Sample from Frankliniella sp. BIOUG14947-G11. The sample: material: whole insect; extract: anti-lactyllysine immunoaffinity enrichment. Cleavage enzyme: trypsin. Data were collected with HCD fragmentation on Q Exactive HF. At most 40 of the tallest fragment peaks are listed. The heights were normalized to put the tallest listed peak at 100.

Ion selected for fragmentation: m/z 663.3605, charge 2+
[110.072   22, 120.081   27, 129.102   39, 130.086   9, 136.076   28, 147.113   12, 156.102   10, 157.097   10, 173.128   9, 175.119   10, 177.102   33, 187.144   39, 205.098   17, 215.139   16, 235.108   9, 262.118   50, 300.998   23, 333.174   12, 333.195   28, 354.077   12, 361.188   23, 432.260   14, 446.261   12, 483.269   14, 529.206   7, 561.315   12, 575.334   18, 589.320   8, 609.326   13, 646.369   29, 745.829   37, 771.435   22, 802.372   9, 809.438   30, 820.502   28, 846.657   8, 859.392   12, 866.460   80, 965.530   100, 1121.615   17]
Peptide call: GFGVVGK(+72.02)YLGEK (90%)
Mods: lactylation on K7; Chemical formula: C62H96N14O18; Cleavages seen: 9 of 11; Precursor neutral mass: 1324.706 Da
Fragment annotation: immonium F 120.081, y(1)-H2O 129.102, y(1)-NH3 130.086, immonium Y 136.076, y(1) 147.113, GV internal 157.097, a(2) 177.102, b(2) 205.098, b(3) 262.118, y(3) 333.174, a(4) 333.195, b(4) 361.188, y(4) 446.261, y(8) 2+ 483.269, y(10) 2+ 561.315, y(5) 609.326, y(6) 809.438, y(7) 866.460, y(8) 965.530, y(10) 1121.615